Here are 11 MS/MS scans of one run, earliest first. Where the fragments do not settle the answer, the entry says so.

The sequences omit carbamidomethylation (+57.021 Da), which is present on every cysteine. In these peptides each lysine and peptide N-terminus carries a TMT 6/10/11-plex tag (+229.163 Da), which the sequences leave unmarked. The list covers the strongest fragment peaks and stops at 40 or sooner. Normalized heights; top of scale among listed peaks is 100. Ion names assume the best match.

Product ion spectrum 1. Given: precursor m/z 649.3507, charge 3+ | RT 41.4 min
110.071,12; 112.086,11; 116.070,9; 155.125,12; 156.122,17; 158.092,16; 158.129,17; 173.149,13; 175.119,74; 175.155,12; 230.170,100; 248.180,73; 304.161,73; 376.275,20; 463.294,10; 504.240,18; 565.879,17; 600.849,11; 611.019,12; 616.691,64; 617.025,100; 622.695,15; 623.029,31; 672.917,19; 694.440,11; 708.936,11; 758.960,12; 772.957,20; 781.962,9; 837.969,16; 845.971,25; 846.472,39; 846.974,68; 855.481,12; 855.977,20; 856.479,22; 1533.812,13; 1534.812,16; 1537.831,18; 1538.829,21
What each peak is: immonium R-NH3 112.086, y1-NH3+ 158.092, y1+ 175.119, cleaved tag 230.170, y2+ 304.161, y4+ 504.240, b4++ 565.879, parent-H3PO4+++ 616.691, parent-H3PO4+++ iso1 617.025, b6-H3PO4++ 672.917, b8-H3PO4++ 772.957
Candidate sequences:
#1 KKGEMT[Phospho]AEER 90%
Calculated monoisotopic mass: 1945.0312 Da
Protein match: Probable ATP-dependent RNA helicase DDX27 (DDX27, Q96GQ7)
Measured neutral mass: 1945.030 Da

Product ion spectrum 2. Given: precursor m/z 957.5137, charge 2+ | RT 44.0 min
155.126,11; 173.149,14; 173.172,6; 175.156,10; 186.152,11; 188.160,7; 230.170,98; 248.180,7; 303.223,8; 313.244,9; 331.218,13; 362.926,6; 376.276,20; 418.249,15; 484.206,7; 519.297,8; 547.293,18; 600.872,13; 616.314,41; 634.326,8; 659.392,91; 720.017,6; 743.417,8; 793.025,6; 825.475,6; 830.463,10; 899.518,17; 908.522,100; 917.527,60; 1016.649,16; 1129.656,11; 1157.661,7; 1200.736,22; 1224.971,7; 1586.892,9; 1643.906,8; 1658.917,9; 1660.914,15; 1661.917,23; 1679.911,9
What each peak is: cleaved tag 230.170, a1+ 303.223, b1+ 331.218, y1+ 376.276, b2+ 418.249, a3+ 519.297, b3+ 547.293, y7++ 600.872, b4-H3PO4+ 616.314, y4+ 659.392, y10-H3PO4++ 743.417, parent-H3PO4++ 908.522, y5+ 1016.649, b7-H3PO4+ 1157.661, y7+ 1200.736
Candidate sequences:
#1 TSES[Phospho]PSKPGEK 99%
Calculated monoisotopic mass: 1913.0116 Da
Protein match: Isoform 5 of Calpastatin (CAST, P20810-5)
Measured neutral mass: 1913.013 Da

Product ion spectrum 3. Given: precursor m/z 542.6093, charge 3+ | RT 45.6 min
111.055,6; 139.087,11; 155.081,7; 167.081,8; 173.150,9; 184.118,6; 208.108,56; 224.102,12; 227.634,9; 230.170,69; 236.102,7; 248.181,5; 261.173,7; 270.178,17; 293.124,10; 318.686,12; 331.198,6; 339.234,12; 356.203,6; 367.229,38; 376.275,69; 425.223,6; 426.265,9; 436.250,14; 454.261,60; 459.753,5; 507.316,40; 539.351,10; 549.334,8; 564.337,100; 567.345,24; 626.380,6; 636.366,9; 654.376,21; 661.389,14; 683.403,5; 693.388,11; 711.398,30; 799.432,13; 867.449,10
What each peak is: internal-PG 155.081, b1++ 184.118, b2++ 227.634, cleaved tag 230.170, b4-H2O++ 318.686, y4++ 331.198, a1+ 339.234, b5++ 356.203, b1+ 367.229, y1+ 376.275, a2+ 426.265, b2-H2O+ 436.250, b2+ 454.261, y2+ 507.316, a3+ 539.351, b3-H2O+ 549.334, y3+ 564.337, b3+ 567.345, a4+ 626.380, b4-H2O+ 636.366, b4+ 654.376, y4+ 661.389, a5+ 683.403, b5-H2O+ 693.388, b5+ 711.398, b7-H3PO4+ 867.449
Candidate sequences:
#1 HSLSGSS[Phospho]PGMK 75%
#2 HSLSGS[Phospho]SPGMK 25%
These differ only in where the modification sits.
Protein match: Serine/arginine repetitive matrix protein 2 (SRRM2, Q9UQ35)
Measured neutral mass: 1624.806 Da

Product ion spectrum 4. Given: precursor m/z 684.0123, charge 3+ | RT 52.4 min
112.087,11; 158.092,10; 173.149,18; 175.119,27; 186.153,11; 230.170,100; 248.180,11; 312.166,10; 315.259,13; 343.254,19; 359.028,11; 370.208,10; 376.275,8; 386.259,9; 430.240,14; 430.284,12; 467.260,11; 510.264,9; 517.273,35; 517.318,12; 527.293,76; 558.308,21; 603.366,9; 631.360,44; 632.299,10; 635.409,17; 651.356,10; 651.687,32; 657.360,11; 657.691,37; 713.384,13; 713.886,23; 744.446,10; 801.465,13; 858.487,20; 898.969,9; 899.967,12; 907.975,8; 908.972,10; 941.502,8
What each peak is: immonium R-NH3 112.087, y1-NH3+ 158.092, y1+ 175.119, cleaved tag 230.170, a1+ 315.259, b1+ 343.254, y4+ 430.240, b2+ 430.284, y5-NH3+ 510.264, b3+ 517.318, y5+ 527.293, a4+ 603.366, b4+ 631.360, parent-H3PO4+++ 651.356, b13-H3PO4++ 713.384, b5+ 744.446, b6+ 801.465, b7+ 858.487
Candidate sequences:
#1 LSSNLGGPGSSRT[Phospho]PPTGR 80%
#2 LSSNLGGPGSS[Phospho]RTPPTGR 10%
#3 LSSNLGGPGS[Phospho]SRTPPTGR 10%
These differ only in where the modification sits.
Protein match: Protein PRRC2A (PRRC2A, P48634)
Measured neutral mass: 2049.015 Da

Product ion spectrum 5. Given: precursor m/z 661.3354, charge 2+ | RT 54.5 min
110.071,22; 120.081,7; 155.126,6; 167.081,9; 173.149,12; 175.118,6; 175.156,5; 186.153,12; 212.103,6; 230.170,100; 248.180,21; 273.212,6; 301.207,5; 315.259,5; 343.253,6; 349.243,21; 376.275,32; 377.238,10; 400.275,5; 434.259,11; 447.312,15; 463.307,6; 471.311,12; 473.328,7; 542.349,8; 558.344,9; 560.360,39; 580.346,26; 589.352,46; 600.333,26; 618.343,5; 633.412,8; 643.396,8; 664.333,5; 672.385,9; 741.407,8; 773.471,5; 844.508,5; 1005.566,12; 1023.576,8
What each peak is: immonium F 120.081, cleaved tag 230.170, a1+ 349.243, y1+ 376.275, b1+ 377.238, b2+ 434.259, y2+ 463.307, y3-H2O+ 542.349, y3+ 560.360, y4-H3PO4+ 643.396, b4-H3PO4+ 664.333
Candidate sequences:
#1 FGM[Oxidation]T[Phospho]PSK 99%
Calculated monoisotopic mass: 1320.6555 Da
Protein match: Transitional endoplasmic reticulum ATPase (VCP, P55072)
Measured neutral mass: 1320.656 Da

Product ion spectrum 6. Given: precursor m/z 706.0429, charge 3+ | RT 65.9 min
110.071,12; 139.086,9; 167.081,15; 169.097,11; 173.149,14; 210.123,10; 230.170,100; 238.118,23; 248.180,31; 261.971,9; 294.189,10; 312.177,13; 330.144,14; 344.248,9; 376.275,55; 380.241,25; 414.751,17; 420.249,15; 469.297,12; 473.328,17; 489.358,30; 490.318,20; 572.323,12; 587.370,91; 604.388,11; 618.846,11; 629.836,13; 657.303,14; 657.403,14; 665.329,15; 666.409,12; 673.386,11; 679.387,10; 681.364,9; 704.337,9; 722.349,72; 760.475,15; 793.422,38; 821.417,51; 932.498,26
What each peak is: cleaved tag 230.170, y1+ 376.275, b3++ 380.241, b4-H3PO4++ 414.751, y2+ 489.358, b7-H3PO4++ 572.323, y3+ 604.388, b8-H3PO4++ 629.836, parent-H3PO4+++ 673.386, y5+ 760.475
Candidate sequences:
#1 GKDS[Phospho]LSDDGVDLK 95%
Calculated monoisotopic mass: 2115.1069 Da
Protein match: Tyrosine-protein kinase Lyn (LYN, P07948)
Measured neutral mass: 2115.107 Da

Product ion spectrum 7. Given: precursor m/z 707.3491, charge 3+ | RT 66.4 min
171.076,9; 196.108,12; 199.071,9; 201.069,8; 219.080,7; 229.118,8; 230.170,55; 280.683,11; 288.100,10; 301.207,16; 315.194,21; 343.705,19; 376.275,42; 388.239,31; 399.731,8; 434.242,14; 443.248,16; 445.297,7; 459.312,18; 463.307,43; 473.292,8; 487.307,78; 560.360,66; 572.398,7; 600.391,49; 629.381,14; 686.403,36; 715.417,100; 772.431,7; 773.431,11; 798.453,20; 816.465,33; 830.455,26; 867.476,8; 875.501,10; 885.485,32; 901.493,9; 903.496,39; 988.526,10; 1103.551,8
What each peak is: internal-SM-H2O 201.069, internal-SM 219.080, internal-LD 229.118, cleaved tag 230.170, y3++ 280.683, b1+ 301.207, y4-H3PO4++ 315.194, y5-H3PO4++ 343.705, y1+ 376.275, b2+ 388.239, y2-H2O+ 445.297, a3+ 459.312, y2+ 463.307, b3+ 487.307, y3+ 560.360, a4+ 572.398, b4+ 600.391, y4-H3PO4+ 629.381, y5-H3PO4+ 686.403, b5+ 715.417, y6-H3PO4+ 773.431, b6-H2O+ 798.453, b6+ 816.465, y7-H3PO4+ 830.455, a7+ 875.501, b7-H2O+ 885.485, y8-H3PO4+ 901.493, b7+ 903.496, y9-H3PO4+ 988.526, b9-H2O+ 1103.551
Candidate sequences:
#1 ASVLDTSMSAGSGS[Phospho]PSK 99%
Calculated monoisotopic mass: 2119.0274 Da
Protein match: LIM and calponin homology domains-containing protein 1 (LIMCH1, Q9UPQ0)
Measured neutral mass: 2119.025 Da

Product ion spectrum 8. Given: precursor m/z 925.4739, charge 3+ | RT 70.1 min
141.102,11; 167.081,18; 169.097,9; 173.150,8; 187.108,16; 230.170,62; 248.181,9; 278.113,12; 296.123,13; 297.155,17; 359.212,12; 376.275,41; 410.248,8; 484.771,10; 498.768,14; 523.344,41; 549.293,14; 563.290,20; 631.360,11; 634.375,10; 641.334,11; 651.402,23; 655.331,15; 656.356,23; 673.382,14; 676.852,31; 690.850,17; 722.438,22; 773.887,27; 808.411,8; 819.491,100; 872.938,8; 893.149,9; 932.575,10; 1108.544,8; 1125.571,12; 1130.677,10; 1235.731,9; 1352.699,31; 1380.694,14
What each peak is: internal-AP-CO 141.102, internal-AP 169.097, cleaved tag 230.170, internal-PAQ 297.155, b1+ 359.212, y1+ 376.275, y5++ 410.248, b7++ 498.768, y2+ 523.344, b8++ 563.290, y3-NH3+ 634.375, y3+ 651.402, b10++ 655.331, b4-NH3+ 656.356, b4+ 673.382, b11++ 690.850, y4+ 722.438, b13-H3PO4++ 773.887, y5+ 819.491, b15-H3PO4++ 872.938, y6+ 932.575, b8-NH3+ 1108.544, b8+ 1125.571, y8+ 1130.677, a11+ 1352.699, b11+ 1380.694
Candidate sequences:
#1 EASRPPEEPSAPS[Phospho]PTLPAQFK 99%
Calculated monoisotopic mass: 2773.4094 Da
Protein match: Negative elongation factor A (NELFA, Q9H3P2)
Measured neutral mass: 2773.400 Da

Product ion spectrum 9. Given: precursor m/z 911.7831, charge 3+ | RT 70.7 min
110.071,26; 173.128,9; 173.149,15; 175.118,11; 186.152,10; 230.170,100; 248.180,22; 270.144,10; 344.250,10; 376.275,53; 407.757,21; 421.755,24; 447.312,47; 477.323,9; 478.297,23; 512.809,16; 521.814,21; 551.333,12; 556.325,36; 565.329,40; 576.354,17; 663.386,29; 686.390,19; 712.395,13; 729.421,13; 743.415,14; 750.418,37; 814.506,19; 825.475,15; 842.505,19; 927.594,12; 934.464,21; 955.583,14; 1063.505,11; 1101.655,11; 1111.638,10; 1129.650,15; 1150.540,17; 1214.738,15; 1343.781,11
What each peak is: cleaved tag 230.170, y1+ 376.275, b6++ 421.755, y2+ 447.312, b7++ 478.297, b8-H2O++ 512.809, b8++ 521.814, b9-H2O++ 556.325, b9++ 565.329, y3+ 576.354, y4+ 663.386, b11++ 686.390, b5-NH3+ 712.395, b5+ 729.421, b12++ 743.415, y5+ 750.418, a6+ 814.506, b6-NH3+ 825.475, b6+ 842.505, a7+ 927.594, y7-H3PO4+ 934.464, b7+ 955.583, y8-H3PO4+ 1063.505, a9+ 1101.655, b9-H2O+ 1111.638, b9+ 1129.650, y9-H3PO4+ 1150.540
Candidate sequences:
#1 RASQGLLSSIENSES[Phospho]DSSEAK 90%
Calculated monoisotopic mass: 2732.3271 Da
Protein match: Telomere-associated protein RIF1 (RIF1, Q5UIP0)
Measured neutral mass: 2732.327 Da

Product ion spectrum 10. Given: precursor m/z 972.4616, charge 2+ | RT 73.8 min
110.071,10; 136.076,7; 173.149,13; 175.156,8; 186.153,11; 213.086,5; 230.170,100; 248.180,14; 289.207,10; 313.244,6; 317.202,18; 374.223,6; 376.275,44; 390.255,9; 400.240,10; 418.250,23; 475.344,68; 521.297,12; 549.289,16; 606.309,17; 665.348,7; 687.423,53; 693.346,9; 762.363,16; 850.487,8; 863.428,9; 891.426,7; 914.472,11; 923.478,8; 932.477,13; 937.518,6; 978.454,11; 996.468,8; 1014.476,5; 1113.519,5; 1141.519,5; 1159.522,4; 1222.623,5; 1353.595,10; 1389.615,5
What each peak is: immonium Y 136.076, internal-PD 213.086, cleaved tag 230.170, a1+ 289.207, b1+ 317.202, y1+ 376.275, a2+ 390.255, b2-H2O+ 400.240, b2+ 418.250, y2+ 475.344, a3+ 521.297, b3+ 549.289, b4+ 606.309, a5+ 665.348, y4+ 687.423, b5+ 693.346, b6-H3PO4+ 762.363, y5+ 850.487, parent-H3PO4++ 923.478, y6+ 937.518, b8-H3PO4+ 996.468, b9-H3PO4+ 1159.522
Candidate sequences:
#1 STMGSS[Phospho]FSYPDVK 90%
#2 STMGS[Phospho]SFSYPDVK 5%
These differ only in where the modification sits.
Calculated monoisotopic mass: 1942.9153 Da
Protein match: Keratinocyte differentiation factor 1 (KDF1, Q8NAX2)
Measured neutral mass: 1942.909 Da

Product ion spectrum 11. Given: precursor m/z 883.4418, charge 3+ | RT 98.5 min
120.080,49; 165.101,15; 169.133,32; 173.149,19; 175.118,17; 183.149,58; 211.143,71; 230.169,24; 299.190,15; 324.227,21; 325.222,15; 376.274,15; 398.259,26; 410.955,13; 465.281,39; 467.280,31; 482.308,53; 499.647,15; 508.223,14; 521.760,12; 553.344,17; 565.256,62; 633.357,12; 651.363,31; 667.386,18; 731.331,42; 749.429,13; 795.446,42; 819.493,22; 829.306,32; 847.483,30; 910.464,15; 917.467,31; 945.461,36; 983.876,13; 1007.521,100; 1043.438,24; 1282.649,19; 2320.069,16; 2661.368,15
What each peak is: immonium F 120.080, y1+ 175.118, internal-PL-CO 183.149, internal-PL 211.143, cleaved tag 230.169, internal-PLL 324.227, b2-H3PO4+ 398.259, y4-NH3+ 465.281, y4+ 482.308, y5+ 553.344, b3-H3PO4+ 565.256, y6+ 667.386, y7+ 795.446, b5-H2O+ 829.306, y8+ 910.464, b7-H3PO4+ 945.461, y9+ 1007.521, b7+ 1043.438, y11+ 1282.649
Candidate sequences:
#1 S[Phospho]VS[Phospho]PSPVPLLFQPDQNAPPIR 98%
Calculated monoisotopic mass: 2647.3015 Da
Measured neutral mass: 2647.304 Da

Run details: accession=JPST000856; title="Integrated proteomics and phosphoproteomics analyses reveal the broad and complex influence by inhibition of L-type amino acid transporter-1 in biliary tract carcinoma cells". This one is from Homo sapiens. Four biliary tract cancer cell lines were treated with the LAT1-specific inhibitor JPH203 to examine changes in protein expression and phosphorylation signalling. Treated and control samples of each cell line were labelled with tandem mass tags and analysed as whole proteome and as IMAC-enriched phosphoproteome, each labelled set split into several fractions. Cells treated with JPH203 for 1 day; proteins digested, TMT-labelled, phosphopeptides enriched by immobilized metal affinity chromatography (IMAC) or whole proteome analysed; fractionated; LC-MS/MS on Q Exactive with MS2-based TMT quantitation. Proteins were digested with trypsin. Measurements were performed with Q Exactive as the instrument.